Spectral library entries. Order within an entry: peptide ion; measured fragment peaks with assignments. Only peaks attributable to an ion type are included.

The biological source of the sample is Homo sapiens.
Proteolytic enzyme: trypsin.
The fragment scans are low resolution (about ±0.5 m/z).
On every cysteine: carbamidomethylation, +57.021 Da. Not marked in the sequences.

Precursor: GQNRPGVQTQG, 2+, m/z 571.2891
186.04 78 b2
204.11 38 y2
288.09 27 y3-NH3
305.20 32 y3
456.16 78 b4
457.25 16 b4 isotope
553.38 22 b5
562.21 64 p-H2O++
686.28 21 y7
709.36 94 b7
710.26 30 b7 isotope
837.37 100 b8
838.38 35 b8 isotope
938.45 41 b9
956.49 26 y9
P(correct): 99%